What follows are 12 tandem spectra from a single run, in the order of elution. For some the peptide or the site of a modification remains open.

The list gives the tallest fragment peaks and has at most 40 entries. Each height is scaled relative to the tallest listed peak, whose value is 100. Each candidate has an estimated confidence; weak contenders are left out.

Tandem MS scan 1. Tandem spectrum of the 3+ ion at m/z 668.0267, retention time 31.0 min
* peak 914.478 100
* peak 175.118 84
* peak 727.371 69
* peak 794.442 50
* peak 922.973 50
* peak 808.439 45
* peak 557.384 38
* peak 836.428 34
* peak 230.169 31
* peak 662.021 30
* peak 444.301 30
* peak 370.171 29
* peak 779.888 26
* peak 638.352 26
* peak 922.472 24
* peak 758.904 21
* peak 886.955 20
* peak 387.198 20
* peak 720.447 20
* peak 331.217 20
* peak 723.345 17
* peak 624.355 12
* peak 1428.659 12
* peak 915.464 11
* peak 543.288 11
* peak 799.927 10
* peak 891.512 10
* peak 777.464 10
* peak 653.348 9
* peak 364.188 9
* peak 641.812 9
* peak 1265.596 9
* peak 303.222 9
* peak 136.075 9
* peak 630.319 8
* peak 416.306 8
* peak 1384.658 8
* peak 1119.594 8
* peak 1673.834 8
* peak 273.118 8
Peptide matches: {"(tmt)-TIIYGNNNRPSGVPDR": "75%"}
Peak assignments: y(1) at 175.118; y(3) at 387.198; y(5) at 543.288; y(6) at 630.319; y(7) at 727.371; y(7)++ at 364.188; y(12)++ at 641.812; y(13)++ at 723.345; y(14)++ at 779.888; y(15)++ at 836.428; b(1) at 331.217; b(2) at 444.301; b(3) at 557.384; b(4) at 720.447; b(5) at 777.464; b(6) at 891.512; b(8) at 1119.594; b(9)++ at 638.352; b(12)++ at 758.904; b(13)++ at 808.439; b(15)++ at 914.478; y(2)-NH3 at 273.118; y(3)-NH3 at 370.171; y(12)-NH3 at 1265.596; y(13)-NH3 at 1428.659; b(13)-NH3++ at 799.927; a(1) at 303.222; a(2) at 416.306; precursor-H2O+++ at 662.021; Imm-Y at 136.075; tag ion at 230.169

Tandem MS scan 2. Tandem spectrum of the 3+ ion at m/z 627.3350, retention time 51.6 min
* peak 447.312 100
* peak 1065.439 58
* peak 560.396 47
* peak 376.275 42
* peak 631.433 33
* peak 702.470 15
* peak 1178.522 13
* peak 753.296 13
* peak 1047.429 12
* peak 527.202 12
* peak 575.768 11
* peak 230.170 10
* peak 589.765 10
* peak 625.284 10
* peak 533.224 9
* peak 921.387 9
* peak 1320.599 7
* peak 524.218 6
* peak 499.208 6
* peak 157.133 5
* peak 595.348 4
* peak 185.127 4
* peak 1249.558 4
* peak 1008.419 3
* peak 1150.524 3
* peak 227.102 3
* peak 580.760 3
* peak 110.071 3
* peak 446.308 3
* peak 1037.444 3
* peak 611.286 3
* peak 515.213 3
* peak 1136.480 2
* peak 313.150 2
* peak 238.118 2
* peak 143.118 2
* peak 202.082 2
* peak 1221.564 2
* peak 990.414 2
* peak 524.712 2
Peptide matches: {"SNMGHPEPASGLAALAK(tmt)": "99%"}
Mods: a TMT 6/10/11-plex tag on K17 | Formula: C78[13C]4H135N22[15N]O25S | Error: +0.4 ppm | Order taken from the database: S1-N2, M3-H5, P6-E7, P8-A9
Peak assignments: y(1) at 376.275; y(2) at 447.312; y(3) at 560.396; y(4) at 631.433; y(5) at 702.470; b(2) at 202.082; b(5) at 527.202; b(7) at 753.296; b(9) at 921.387; b(10) at 1008.419; b(11) at 1065.439; b(11)++ at 533.224; b(12) at 1178.522; b(12)++ at 589.765; b(13) at 1249.558; b(13)++ at 625.284; b(14) at 1320.599; b(10)-H2O at 990.414; b(11)-H2O at 1047.429; b(11)-H2O++ at 524.218; b(11)-NH3++ at 524.712; b(12)-H2O++ at 580.760; a(5) at 499.208; a(11) at 1037.444; a(12) at 1150.524; a(13) at 1221.564; int. LA-CO at 157.133; int. LA at 185.127; int. PE at 227.102; int. PASG at 313.150; Imm-H at 110.071; tag ion at 230.170

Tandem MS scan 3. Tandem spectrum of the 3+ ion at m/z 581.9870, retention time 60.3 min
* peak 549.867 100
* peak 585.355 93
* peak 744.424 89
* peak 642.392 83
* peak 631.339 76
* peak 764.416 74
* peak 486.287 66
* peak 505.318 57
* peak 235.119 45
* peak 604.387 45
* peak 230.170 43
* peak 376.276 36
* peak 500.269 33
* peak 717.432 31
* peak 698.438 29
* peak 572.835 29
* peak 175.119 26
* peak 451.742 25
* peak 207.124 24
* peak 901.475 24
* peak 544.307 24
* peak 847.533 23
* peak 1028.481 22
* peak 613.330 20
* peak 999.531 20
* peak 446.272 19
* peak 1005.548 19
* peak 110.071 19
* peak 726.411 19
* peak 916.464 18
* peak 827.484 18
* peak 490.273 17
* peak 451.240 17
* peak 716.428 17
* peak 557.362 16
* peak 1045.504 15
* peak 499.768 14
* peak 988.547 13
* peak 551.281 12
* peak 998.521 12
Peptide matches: {"(tmt)-GAQVIENC(cam)PVTGIR isolated at M+1": "99%"}
Mods: a TMT 6/10/11-plex tag on the N-terminus and carbamidomethylation on C8 | Formula: C71[13C]4H128N21[15N]O23S | Order taken from the database: G1-Q3, N7-C8, P9-V10, T11-I13
Peak assignments: y(1) at 175.119; y(4) at 446.272; y(6) at 642.392; y(8) at 916.464; y(9) at 1045.504; b(3) at 486.287; b(4) at 585.355; b(5) at 698.438; b(6) at 827.484; y(9)-NH3 at 1028.481; a(4) at 557.362; tag ion at 230.170

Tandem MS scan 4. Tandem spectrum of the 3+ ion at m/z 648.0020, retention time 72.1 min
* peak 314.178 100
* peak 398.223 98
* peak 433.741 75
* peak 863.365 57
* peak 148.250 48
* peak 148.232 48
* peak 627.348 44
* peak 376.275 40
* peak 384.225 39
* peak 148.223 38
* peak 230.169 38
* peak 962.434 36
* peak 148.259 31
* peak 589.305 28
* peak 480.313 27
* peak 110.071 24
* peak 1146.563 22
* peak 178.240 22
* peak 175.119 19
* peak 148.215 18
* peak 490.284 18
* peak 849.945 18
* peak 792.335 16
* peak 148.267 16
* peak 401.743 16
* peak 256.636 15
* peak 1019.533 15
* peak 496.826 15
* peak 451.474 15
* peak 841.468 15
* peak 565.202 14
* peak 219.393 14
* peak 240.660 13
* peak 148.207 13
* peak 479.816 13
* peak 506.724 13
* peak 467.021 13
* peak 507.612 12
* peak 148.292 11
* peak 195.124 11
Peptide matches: {"(tmt)-IHM(ox)PAALVANLC(cam)DDR isolated at M+1": "99%"}
Mods: a TMT 6/10/11-plex tag on the N-terminus, oxidation on M3 and carbamidomethylation on C12 | Formula: C79[13C]4H138N23[15N]O25S2 | Order taken from the database: I1-H2, P4-A5, N10-L11, C12-D14
Peak assignments: y(1) at 175.119; y(4) at 565.202; y(6) at 792.335; y(7) at 863.365; y(8) at 962.434; y(10) at 1146.563; b(2) at 480.313; b(2)++ at 240.660; b(3) at 627.348; b(3)++ at 314.178; b(5)++ at 398.223; b(6)++ at 433.741; b(7)++ at 490.284; Imm-H at 110.071; tag ion at 230.169

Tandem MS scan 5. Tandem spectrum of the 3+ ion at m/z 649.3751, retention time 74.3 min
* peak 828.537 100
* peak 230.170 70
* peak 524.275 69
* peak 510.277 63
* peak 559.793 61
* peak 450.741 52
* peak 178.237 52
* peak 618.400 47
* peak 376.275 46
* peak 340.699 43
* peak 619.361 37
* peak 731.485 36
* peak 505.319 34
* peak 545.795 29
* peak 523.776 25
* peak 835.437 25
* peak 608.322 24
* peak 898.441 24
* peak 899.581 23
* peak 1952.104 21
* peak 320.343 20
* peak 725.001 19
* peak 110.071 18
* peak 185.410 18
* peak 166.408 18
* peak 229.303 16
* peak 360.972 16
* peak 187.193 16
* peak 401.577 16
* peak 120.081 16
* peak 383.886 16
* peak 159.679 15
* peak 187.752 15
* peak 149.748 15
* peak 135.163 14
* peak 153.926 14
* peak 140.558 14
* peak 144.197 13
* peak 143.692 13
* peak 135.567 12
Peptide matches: {"(tmt)-RQ(deam)QEQFAPILEK(tmt)": "50%", "(tmt)-RQQ(deam)EQFAPILEK(tmt)": "30%", "(tmt)-RQQEQ(deam)FAPILEK(tmt)": "20%"}
Peak assignments, taking the likeliest candidate: y(1) at 376.275; y(2) at 505.319; y(3) at 618.400; y(4) at 731.485; y(5) at 828.537; y(6) at 899.581; b(5)++ at 450.741; b(6)++ at 524.275; b(7)++ at 559.793; b(8)++ at 608.322; Imm-F at 120.081; tag ion at 230.170

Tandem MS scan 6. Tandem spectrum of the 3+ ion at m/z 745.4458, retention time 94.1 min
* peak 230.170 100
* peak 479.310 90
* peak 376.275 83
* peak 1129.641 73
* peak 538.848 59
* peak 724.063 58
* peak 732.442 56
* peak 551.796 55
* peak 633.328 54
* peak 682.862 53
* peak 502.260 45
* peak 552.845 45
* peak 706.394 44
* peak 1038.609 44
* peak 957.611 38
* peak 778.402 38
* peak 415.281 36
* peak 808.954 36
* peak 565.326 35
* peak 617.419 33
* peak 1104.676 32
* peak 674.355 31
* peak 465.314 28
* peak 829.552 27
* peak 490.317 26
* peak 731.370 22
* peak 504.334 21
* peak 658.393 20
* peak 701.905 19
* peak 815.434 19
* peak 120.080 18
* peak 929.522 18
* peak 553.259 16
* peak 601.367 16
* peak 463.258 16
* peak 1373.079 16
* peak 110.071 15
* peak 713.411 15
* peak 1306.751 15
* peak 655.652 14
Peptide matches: {"(tmt)-K(tmt)LEQFPGGSVDLQK(tmt) isolated at M+1": "99%"}
Mods: a TMT 6/10/11-plex tag on the N-terminus, a TMT 6/10/11-plex tag on K1 and a TMT 6/10/11-plex tag on K14 | Formula: C93[13C]12H172N21[15N]3O28 | Order taken from the database: K1-E3
Peak assignments: y(1) at 376.275; y(2) at 504.334; y(3) at 617.419; y(4) at 732.442; y(9) at 1129.641; y(9)++ at 565.326; b(3) at 829.552; b(3)++ at 415.281; b(4) at 957.611; b(4)++ at 479.310; b(5) at 1104.676; b(5)++ at 552.845; b(6)++ at 601.367; b(8)++ at 658.393; b(9)++ at 701.905; b(11)++ at 808.954; b(13)++ at 929.522; y(13)-NH3++ at 815.434; Imm-F at 120.080; tag ion at 230.170

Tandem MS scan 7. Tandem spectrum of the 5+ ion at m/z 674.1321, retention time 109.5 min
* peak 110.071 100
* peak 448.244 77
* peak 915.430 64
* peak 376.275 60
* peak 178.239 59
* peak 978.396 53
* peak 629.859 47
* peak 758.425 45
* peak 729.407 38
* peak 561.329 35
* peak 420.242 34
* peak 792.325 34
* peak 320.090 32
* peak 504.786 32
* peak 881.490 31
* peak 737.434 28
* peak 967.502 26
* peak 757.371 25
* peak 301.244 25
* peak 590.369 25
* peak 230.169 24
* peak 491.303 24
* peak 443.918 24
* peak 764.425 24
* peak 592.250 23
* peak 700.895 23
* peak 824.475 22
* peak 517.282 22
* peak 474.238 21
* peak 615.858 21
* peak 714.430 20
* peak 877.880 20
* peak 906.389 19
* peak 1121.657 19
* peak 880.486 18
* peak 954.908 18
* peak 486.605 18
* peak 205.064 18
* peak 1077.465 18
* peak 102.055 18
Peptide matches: {"(tmt)-GTELQHLLHAAGPGPWQEHVADAEEC(cam)AGR isolated at M+1": "99%"}
Mods: a TMT 6/10/11-plex tag on the N-terminus and carbamidomethylation on C26 | Formula: C142[13C]4H222N43[15N]O46S | Order taken from the database: G1-E3, L4-Q5, P15-H19, A21-D22, A23-E24, E25-R29
Peak assignments: y(5) at 592.250; y(7) at 792.325; y(9) at 978.396; y(10) at 1077.465; y(15)++ at 877.880; y(16)++ at 906.389; y(17)++ at 954.908; b(3) at 517.282; b(5) at 758.425; b(6)++ at 448.244; b(7)++ at 504.786; b(8) at 1121.657; b(8)++ at 561.329; b(9)++ at 629.859; b(9)+++ at 420.242; b(10)+++ at 443.918; b(11)++ at 700.895; b(12)++ at 729.407; b(12)+++ at 486.605; Imm-E at 102.055; Imm-H at 110.071; tag ion at 230.169

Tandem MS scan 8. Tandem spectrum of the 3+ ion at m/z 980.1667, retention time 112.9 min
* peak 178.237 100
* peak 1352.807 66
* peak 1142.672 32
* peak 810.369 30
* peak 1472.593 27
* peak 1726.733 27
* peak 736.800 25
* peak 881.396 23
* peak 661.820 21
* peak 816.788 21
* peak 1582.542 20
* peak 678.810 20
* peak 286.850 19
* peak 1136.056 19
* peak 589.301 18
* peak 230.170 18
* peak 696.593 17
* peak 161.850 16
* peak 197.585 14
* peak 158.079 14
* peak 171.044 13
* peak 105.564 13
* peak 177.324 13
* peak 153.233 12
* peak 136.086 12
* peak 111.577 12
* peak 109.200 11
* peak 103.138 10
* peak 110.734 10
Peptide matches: {"(tmt)-GTFC(cam)DAC(cam)STNELPLPSSIK(tmt)PER isolated at M+1": "60%"}
Peak assignments: y(8) at 1142.672; y(10) at 1352.807; b(5) at 810.369; b(6) at 881.396; b(11) at 1472.593; tag ion at 230.170

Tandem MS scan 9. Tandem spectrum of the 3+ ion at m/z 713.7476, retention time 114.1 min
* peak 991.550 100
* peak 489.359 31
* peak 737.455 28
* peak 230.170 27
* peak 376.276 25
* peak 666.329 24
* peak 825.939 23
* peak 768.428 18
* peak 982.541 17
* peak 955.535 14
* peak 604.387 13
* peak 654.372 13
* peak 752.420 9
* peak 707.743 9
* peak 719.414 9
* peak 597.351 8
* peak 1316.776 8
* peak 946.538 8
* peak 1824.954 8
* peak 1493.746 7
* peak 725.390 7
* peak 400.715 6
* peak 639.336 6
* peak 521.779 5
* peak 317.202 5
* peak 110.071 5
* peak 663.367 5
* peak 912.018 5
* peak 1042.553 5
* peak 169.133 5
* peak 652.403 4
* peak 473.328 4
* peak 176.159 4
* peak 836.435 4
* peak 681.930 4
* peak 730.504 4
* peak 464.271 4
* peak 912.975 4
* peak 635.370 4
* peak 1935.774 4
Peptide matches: {"(tmt)-SFSDGLK(tmt)NIDDLK(tmt)": "99%"}
Mods: a TMT 6/10/11-plex tag on the N-terminus, a TMT 6/10/11-plex tag on K7 and a TMT 6/10/11-plex tag on K13 | Formula: C87[13C]12H162N19[15N]3O29 | Error: +0.8 ppm | Order taken from the database: S3-D4, G5-L6
Peak assignments: y(1) at 376.276; y(2) at 489.359; y(3) at 604.387; y(4) at 719.414; y(6) at 946.538; y(7)++ at 652.403; y(9)++ at 737.455; y(12)++ at 912.018; b(1) at 317.202; b(2) at 464.271; b(4) at 666.329; b(6) at 836.435; b(7)++ at 597.351; b(8)++ at 654.372; b(10)++ at 768.428; b(11)++ at 825.939; precursor-H2O+++ at 707.743; tag ion at 230.170

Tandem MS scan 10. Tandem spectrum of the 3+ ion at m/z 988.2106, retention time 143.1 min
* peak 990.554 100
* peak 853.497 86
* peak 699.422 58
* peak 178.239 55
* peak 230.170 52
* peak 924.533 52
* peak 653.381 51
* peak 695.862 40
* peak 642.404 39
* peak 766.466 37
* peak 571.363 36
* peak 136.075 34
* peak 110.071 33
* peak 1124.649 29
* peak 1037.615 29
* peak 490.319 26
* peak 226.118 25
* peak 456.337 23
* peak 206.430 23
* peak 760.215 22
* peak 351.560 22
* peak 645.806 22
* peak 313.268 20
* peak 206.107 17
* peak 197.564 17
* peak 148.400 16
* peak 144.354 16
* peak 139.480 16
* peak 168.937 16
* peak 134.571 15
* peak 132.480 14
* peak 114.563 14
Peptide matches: {"(tmt)-IIDAGPQLSGSLDYNVVHSLYNK(tmt) isolated at M+1": "99%"}
Mods: a TMT 6/10/11-plex tag on the N-terminus and a TMT 6/10/11-plex tag on K23 | Formula: C128[13C]8H215N31[15N]2O40 | Order taken from the database: I1-I2, P6-Q7, G10-V17, N22-K23
Peak assignments: y(2) at 490.319; y(3) at 653.381; y(4) at 766.466; y(5) at 853.497; y(6) at 990.554; b(2) at 456.337; b(3) at 571.363; b(4) at 642.404; b(5) at 699.422; b(7) at 924.533; b(8) at 1037.615; b(9) at 1124.649; int. PQ at 226.118; Imm-H at 110.071; Imm-Y at 136.075; tag ion at 230.170

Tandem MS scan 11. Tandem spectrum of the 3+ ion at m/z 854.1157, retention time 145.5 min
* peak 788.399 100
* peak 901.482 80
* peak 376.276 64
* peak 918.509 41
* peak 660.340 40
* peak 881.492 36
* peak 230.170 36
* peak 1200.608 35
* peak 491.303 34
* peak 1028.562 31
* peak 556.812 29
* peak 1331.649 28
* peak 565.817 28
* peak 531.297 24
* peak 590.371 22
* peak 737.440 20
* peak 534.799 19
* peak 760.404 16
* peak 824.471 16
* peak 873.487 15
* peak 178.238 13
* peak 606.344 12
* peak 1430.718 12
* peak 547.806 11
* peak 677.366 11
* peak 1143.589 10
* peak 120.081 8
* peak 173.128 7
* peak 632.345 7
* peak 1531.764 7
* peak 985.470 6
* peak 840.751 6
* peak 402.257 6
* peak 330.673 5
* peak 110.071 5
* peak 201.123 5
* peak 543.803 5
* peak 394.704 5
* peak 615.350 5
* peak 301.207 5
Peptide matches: {"ATEEQLK(tmt)TVMGDFGSFVDK(tmt)": "99%"}
Mods: a TMT 6/10/11-plex tag on K7 and a TMT 6/10/11-plex tag on K19 | Formula: C108[13C]8H184N24[15N]2O36S | Error: -1.7 ppm | Order taken from the database: A1-K7
Peak assignments: y(1) at 376.276; y(2) at 491.303; y(3) at 590.371; y(4) at 737.440; y(5) at 824.471; y(6) at 881.492; y(7) at 1028.562; y(8) at 1143.589; y(9) at 1200.608; y(10) at 1331.649; y(11) at 1430.718; y(12) at 1531.764; b(8)++ at 565.817; b(9)++ at 615.350; b(8)-H2O++ at 556.812; b(9)-H2O++ at 606.344; int. TV-CO at 173.128; int. TV at 201.123; Imm-F at 120.081; tag ion at 230.170

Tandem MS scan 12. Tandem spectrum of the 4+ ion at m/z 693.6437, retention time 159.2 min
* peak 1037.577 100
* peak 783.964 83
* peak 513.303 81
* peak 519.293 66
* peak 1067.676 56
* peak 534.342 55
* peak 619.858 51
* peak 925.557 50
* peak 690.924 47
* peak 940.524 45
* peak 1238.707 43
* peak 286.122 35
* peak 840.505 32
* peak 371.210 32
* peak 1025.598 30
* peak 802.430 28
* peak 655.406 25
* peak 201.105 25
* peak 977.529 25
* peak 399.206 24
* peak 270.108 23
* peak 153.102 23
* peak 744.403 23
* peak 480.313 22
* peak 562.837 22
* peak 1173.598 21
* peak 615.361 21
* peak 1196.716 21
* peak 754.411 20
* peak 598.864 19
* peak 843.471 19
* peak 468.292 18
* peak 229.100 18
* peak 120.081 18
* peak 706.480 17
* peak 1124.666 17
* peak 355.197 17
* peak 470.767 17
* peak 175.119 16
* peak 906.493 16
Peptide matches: {"(tmt)-LHLLGFDVNPN(deam)GLLPPVEFPVPR isolated at M+1": "90%"}
Mods: a TMT 6/10/11-plex tag on the N-terminus and deamidation on N11 | Formula: C129[13C]4H205N30[15N]O33 | Order taken from the database: L1-H2, G5-D7, P10-G12, P20-P22
Peak assignments: y(1) at 175.119; y(4) at 468.292; y(5) at 615.361; y(6) at 744.403; y(7) at 843.471; y(8) at 940.524; y(8)++ at 470.767; y(9) at 1037.577; y(9)++ at 519.293; b(2) at 480.313; b(4) at 706.480; b(7) at 1025.598; b(7)++ at 513.303; b(8) at 1124.666; b(8)++ at 562.837; b(9) at 1238.707; b(9)++ at 619.858; b(12)++ at 754.411; b(13)-NH3++ at 802.430; int. PN(deam)G at 270.108; Imm-F at 120.081

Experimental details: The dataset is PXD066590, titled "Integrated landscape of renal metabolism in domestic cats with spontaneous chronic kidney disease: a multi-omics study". Taxon: Felis catus. Sample conditions: material: kidney medulla. Cleavage enzyme: trypsin. Spectrometer: Orbitrap Fusion Lumos.